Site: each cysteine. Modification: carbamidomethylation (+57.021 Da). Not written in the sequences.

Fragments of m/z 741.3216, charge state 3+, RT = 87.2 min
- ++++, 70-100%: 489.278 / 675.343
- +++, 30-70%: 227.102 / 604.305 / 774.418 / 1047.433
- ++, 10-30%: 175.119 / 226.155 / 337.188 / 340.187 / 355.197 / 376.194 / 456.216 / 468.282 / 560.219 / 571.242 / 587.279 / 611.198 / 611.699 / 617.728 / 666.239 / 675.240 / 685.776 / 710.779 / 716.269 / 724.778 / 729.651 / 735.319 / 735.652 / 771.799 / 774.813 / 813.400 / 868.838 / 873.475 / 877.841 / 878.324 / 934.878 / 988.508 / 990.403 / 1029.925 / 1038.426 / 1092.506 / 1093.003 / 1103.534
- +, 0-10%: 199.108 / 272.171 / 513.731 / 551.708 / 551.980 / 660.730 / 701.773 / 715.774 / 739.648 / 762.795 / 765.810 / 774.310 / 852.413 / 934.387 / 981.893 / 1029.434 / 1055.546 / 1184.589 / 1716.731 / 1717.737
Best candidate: KPELPDGDNDDDVVADISNR + a calcium ion in place of two protons (+37.947 Da) (site open) 90%
Matched peaks: 175.119 y1 +R; 376.194 y3 +SN; 489.278 y4 +I; 604.305 y5 +D; 675.343 y6 +A; 774.418 y7 +V; 873.475 y8 +V; 988.508 y9 +D; 1103.534 y10 +D; 685.776 y12++ +ND[Cation:Ca]; 771.799 y14++ +GD; 877.841 y16++ +PD; 934.387 y17++ +L; 1047.433 y19++ +PE; 226.155 b2 +KP; 355.197 b3 +E; 468.282 b4 +L; 852.413 b8; 560.219 b10++ +ND[Cation:Ca]; 617.728 b11++ +D; 675.240 b12++ +D; 724.778 b13++ +V; 774.310 b14++ +V; 587.279 y5-NH3; 762.795 y14-H2O++; 868.838 y16-H2O++; 990.403 y18-NH3++; 1038.426 y19-H2O++; 337.188 b3-H2O; 551.708 b10-NH3++; 666.239 b12-H2O++; 715.774 b13-H2O++; 716.269 b13-NH3++; 765.810 b14-NH3++; 735.319 precursor-H2O+++; 735.652 precursor-NH3+++; 199.108 internal PE-CO; 227.102 internal PE; 340.187 internal PEL; 774.813 b14++ 13C

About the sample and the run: Derived from Mus musculus. The study asks how Anks3 mediates cilia-dependent polycystin signaling in the kidney. Anks3 was immunoprecipitated from primary kidney cell cultures of an inducible Pkd1 conditional mouse line, with (Pkd1 knockout) or without (wild type) in vitro doxycycline induction, three mice each. The Anks3 interactors and phosphorylation changes were compared by label-free proteomics. Sample conditions: strain: Pkd1 flox/flox; Pax8rtTA; TetOCre; material: primary kidney cell culture; extract: anti-Anks3 immunoprecipitate, 75 kDa gel band. Proteolytic enzyme: trypsin. Source instrument: Q Exactive Plus.